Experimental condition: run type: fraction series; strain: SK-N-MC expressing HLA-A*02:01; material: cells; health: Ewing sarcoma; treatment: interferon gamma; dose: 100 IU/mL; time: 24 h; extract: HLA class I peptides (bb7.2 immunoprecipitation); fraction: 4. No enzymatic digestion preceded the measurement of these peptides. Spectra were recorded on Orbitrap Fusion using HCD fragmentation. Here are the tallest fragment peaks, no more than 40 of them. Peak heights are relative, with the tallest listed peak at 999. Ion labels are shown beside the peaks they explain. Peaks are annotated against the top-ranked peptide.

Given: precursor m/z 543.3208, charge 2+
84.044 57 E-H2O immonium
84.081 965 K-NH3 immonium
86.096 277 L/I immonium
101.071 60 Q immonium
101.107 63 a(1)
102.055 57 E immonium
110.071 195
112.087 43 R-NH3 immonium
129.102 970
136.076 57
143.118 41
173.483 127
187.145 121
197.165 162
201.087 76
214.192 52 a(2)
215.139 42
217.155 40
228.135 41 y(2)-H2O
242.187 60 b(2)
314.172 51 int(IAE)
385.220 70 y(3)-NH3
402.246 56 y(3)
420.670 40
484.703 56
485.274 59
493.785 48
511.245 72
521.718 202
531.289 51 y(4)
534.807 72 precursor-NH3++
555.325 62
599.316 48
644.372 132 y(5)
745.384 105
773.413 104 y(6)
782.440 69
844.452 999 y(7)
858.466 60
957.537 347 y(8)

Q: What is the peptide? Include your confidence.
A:
1) KIAELERQV (prob. 99%)

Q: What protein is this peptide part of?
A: ELKS/Rab6-interacting/CAST family member 1 (ERC1, Q8IUD2), residues 778 to 786.

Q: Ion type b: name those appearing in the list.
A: b2.

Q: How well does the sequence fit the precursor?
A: +2.8 ppm, based on a calculated m/z of 543.3193.

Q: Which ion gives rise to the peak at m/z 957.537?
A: The annotation at m/z 957.537 is y(8), which stands for the last 8 residues (IAELERQV), charge 1+.